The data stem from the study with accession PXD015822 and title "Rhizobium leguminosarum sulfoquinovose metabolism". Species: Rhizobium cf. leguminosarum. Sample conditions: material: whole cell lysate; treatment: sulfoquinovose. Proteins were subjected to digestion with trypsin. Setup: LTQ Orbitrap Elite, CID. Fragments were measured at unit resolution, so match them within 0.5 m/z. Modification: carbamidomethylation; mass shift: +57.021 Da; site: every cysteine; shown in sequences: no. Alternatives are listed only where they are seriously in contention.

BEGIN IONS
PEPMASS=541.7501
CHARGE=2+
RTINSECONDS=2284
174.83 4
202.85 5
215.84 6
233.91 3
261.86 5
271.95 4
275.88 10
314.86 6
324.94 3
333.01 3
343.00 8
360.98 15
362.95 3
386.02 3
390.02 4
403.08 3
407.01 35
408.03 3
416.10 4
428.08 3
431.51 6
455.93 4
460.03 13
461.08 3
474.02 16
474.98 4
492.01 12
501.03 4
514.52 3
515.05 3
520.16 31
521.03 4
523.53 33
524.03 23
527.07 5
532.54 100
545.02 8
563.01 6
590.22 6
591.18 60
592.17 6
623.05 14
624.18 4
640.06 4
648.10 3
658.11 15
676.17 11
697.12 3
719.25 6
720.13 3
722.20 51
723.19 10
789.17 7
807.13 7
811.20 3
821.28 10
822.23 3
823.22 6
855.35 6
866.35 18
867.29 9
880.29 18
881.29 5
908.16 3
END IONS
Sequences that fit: {"SDGTMALMTR": 0.99}
Elemental formula: C42H75N13O16S2; Error: -3.7 ppm; Backbone bonds with an ion: 8 of 9; Precursor neutral mass: 1081.486 Da; Order not shown by the fragments: S1-D2
Fragment assignments:
m/z 275.88: y2
m/z 407.01: y3
m/z 520.16: y4
m/z 591.18: y5
m/z 722.20: y6
m/z 823.22: y7
m/z 880.29: y8
m/z 202.85: b2
m/z 360.98: b4
m/z 492.01: b5
m/z 563.01: b6
m/z 676.17: b7
m/z 807.13: b8
m/z 908.16: b9
m/z 390.02: y3-NH3
m/z 343.00: b4-H2O
m/z 474.02: b5-H2O
m/z 545.02: b6-H2O
m/z 658.11: b7-H2O
m/z 789.17: b8-H2O
m/z 333.01: a4
m/z 532.54: parent-H2O(2+)
m/z 408.03: y3 iso1
m/z 474.98: b5-H2O iso1
m/z 521.03: y4 iso1
m/z 592.17: y5 iso1
m/z 723.19: y6 iso1
m/z 881.29: y8 iso1